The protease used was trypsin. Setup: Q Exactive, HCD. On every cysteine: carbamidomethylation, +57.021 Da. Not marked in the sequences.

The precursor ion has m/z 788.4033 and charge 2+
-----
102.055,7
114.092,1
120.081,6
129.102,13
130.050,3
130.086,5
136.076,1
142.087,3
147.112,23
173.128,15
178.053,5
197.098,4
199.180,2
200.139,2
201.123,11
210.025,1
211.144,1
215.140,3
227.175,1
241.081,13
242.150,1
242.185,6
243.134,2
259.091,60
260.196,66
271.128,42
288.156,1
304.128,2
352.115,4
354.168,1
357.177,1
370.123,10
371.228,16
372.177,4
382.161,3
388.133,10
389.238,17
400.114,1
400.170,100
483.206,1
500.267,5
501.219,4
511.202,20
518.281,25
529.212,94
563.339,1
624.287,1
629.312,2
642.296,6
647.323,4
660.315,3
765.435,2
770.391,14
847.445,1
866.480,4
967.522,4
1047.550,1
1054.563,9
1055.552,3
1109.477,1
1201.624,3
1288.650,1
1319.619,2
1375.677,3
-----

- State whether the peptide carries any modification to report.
  No, none.

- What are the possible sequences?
  SLSSFSTTTTTTTLK
Chance of being right: 90%

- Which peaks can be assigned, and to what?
  y2 at 260.20, y1 at 147.11, a2 at 173.13, y1-H2O at 129.10, b2 at 201.12, y10 at 1054.56, y2-H2O at 242.19, Imm-F at 120.08, y1-NH3 at 130.09, y9 at 967.52, y8 at 866.48, y11 at 1201.62, y13 at 1375.68, y7 at 765.44, y12 at 1288.65, b4-H2O at 357.18, y5 at 563.34, b3 at 288.16
Apparently also in the isolation window: EEIKENKGEEEIK/2 at m/z 787.90, with b2 at 259.09, b3 at 372.18, y3 at 389.24, b4 at 500.27, y4 at 518.28, b5 at 629.31, y5 at 647.32